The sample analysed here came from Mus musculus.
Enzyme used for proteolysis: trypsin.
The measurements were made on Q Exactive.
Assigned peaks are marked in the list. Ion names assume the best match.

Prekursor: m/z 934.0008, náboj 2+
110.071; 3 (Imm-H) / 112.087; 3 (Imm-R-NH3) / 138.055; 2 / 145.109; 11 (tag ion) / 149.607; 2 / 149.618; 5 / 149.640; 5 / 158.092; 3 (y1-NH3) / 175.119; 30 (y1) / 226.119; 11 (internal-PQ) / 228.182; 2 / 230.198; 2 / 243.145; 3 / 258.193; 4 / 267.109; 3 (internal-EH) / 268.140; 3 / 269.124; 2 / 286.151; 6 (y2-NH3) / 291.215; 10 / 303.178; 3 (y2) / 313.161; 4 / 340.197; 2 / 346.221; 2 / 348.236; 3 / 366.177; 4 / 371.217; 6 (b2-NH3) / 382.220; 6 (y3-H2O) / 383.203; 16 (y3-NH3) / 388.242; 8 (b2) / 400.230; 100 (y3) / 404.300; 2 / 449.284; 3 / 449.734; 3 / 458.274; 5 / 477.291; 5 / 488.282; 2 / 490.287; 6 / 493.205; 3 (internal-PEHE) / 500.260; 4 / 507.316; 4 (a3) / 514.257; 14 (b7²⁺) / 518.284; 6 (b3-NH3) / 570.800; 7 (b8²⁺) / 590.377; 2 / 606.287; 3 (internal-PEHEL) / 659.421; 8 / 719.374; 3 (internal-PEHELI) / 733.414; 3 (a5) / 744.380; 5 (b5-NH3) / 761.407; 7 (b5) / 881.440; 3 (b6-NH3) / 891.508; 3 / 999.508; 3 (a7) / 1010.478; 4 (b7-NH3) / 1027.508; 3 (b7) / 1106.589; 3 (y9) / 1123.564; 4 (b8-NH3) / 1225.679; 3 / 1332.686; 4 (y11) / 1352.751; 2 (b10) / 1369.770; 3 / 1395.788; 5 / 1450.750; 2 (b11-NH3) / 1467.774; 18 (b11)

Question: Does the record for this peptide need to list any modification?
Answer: Yes, an iTRAQ 4-plex tag on the N-terminus.

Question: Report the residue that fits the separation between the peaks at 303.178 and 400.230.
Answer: Here the gap is 97.052, a match for proline (P) with its residue mass of 97.053.

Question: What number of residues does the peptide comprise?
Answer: Residues: 14.

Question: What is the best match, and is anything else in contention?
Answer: (+144.10)-SRFPEHELIVDPQR
Confidence: confident